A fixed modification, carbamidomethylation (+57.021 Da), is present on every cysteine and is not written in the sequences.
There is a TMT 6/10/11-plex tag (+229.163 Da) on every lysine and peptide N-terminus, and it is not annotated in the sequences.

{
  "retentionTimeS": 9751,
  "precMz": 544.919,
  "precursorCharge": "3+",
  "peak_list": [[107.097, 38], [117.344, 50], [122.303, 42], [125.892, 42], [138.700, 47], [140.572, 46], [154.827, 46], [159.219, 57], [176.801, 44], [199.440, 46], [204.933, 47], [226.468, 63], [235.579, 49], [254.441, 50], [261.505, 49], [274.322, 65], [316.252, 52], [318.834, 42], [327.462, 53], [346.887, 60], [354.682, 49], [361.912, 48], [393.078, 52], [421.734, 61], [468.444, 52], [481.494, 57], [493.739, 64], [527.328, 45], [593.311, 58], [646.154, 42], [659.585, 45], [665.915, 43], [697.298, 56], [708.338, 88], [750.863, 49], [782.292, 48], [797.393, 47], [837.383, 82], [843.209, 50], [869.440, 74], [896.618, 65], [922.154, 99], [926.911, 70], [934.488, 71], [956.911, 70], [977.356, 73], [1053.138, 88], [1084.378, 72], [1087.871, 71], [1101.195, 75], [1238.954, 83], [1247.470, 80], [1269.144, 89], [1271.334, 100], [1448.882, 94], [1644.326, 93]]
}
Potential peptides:
* FTDDEVDEMFR, very likely
PTMs: only the fixed ones
Molecular formula: C68[13C]4H106N15[15N]O25S
Calculated mass: 1631.7340 Da
Protein match: Myosin regulatory light chain 12 (MGAL_10B075508, A0A8B6H870)
Location: 134-144
Order not fixed by the main ion series: F1-D3, D7-R11
Peaks accounted for: 593.311 b3, 697.298 y5, 708.338 b4, 837.383 b5

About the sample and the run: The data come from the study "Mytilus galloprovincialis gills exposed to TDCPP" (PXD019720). This sample is of Mytilus galloprovincialis origin. Recorded for this sample: run type: fraction series; material: gills; mixed conditions: control, solvent control (acetone) and TDCPP 10 µg/L at 7 and 28 days; extract: high pH reversed-phase peptide fraction; fraction: fraction 1. Proteins were subjected to digestion with trypsin. For these measurements the instrument was LTQ Orbitrap Elite.